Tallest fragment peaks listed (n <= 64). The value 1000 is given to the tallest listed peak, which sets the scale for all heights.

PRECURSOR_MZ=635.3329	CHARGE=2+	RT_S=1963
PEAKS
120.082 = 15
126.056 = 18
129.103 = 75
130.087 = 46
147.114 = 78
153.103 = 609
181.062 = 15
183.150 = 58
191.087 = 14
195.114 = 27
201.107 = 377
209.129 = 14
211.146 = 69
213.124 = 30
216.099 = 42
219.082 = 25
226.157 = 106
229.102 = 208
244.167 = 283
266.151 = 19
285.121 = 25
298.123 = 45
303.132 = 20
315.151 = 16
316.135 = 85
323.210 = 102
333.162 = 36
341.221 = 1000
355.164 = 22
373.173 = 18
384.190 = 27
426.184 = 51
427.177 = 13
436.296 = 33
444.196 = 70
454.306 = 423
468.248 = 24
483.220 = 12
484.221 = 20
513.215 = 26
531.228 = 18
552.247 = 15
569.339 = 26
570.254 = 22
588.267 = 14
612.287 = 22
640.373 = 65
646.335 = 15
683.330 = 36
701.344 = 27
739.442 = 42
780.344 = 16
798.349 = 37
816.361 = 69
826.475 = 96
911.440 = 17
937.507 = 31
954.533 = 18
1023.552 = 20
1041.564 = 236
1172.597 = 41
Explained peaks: 147.114 y1 +K | 244.167 y2 +P | 341.221 y3 +P | 454.306 y4 +L | 569.339 y5 +D | 640.373 y6 +A | 739.442 y7 +V | 826.475 y8 +S | 954.533 y9 +Q | 1041.564 y10 +S | 1172.597 y11 +M | 229.102 b2 +PM | 316.135 b3 +S | 444.196 b4 +Q | 531.228 b5 +S | 816.361 b8 +VAD | 129.103 y1-H2O | 130.087 y1-NH3 | 226.157 y2-H2O | 323.210 y3-H2O | 436.296 y4-H2O | 937.507 y9-NH3 | 1023.552 y10-H2O | 298.123 b3-H2O | 426.184 b4-H2O | 513.215 b5-H2O | 612.287 b6-H2O | 683.330 b7-H2O | 798.349 b8-H2O | 911.440 b9-H2O | 201.107 a2 | 183.150 int(LP-CO) | 191.087 int(MS-CO) | 195.114 int(PP) | 211.146 int(LP) | 216.099 int(SQ) | 219.082 int(MS) | 285.121 int(SQS-H2O) | 303.132 int(SQS) | 373.173 int(SVAD)
Suggested sequence: PMSQSVADLPPK
Confidence: 99%
PTMs: none
Monoisotopic mass: 1268.6435 Da
Species: Homo sapiens
Residues the ladder does not order: none

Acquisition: Sample origin: Homo sapiens. Fragmentation by HCD.